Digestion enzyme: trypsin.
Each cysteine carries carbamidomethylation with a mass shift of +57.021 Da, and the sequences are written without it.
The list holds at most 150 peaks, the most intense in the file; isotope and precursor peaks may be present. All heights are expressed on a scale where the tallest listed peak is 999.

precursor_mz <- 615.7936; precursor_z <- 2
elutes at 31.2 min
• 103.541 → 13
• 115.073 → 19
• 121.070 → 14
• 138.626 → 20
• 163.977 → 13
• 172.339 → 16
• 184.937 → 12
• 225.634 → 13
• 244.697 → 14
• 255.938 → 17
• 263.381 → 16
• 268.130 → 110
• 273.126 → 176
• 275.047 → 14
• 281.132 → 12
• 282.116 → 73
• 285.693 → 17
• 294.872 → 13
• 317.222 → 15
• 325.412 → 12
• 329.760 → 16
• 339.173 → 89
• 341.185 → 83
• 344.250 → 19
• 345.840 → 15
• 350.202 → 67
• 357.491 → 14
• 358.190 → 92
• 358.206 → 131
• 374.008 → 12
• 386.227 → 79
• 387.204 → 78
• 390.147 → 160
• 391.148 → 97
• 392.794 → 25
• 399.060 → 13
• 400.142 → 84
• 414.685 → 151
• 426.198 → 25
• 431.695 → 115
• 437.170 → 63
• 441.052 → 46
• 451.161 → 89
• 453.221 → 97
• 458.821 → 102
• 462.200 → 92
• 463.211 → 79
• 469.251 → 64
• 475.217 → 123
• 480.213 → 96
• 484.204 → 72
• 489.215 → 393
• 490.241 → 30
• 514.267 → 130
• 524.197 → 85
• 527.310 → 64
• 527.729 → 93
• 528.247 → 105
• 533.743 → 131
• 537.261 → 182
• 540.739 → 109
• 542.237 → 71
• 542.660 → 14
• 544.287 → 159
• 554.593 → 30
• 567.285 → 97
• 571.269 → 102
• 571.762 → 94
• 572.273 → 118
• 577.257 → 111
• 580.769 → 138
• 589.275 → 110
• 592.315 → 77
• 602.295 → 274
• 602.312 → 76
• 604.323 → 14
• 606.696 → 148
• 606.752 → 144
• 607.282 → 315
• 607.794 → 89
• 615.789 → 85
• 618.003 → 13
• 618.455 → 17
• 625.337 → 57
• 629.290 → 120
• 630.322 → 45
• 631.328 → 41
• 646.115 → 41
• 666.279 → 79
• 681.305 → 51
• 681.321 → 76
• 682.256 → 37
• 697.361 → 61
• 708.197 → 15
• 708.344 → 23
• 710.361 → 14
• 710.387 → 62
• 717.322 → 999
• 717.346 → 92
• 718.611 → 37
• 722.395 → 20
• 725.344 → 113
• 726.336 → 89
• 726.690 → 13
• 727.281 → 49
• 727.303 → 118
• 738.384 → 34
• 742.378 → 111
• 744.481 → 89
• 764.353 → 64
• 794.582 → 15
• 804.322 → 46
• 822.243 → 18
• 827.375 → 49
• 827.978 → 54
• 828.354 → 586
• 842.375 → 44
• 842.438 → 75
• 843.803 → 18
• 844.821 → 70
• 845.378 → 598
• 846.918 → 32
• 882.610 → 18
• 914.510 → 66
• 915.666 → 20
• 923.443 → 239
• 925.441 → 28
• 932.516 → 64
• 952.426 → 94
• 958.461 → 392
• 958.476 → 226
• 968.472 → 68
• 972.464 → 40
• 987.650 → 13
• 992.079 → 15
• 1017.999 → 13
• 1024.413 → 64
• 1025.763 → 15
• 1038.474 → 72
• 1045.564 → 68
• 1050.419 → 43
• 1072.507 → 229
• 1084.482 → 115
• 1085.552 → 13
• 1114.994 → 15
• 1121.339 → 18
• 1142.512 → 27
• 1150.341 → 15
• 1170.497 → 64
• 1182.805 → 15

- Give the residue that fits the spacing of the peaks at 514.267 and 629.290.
  The gap comes to 115.023. The residue that fits is aspartate (D), residue mass 115.027.

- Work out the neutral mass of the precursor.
  First m/z − 1.00728, then × 2: 1229.573 Da.

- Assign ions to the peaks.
  y5 (717.322) | y6 (845.378) | y6-NH3 (828.354) | y3 (489.215) | y7 (958.461) | parent-NH3²⁺ (607.282) | y4 (602.295) | y8 (1072.507) | y2 (390.147) | y6-NH3²⁺ (414.685) | b5 (514.267) | b6 (629.290) | b9 (1084.482) | b7-NH3 (725.344) | b7 (742.378) | y8-NH3²⁺ (528.247) | y9-H2O²⁺ (571.269) | y9-NH3²⁺ (571.762) | parent²⁺ (615.789) | y6-H2O (827.375) | y9-NH3 (1142.512)

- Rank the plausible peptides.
  ASNLQDLVY(+79.97)K
ID confidence: secure

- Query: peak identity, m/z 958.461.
  m/z 958.461 corresponds to y7, i.e. the last 7 residues (LQDLVYK), charge 1+.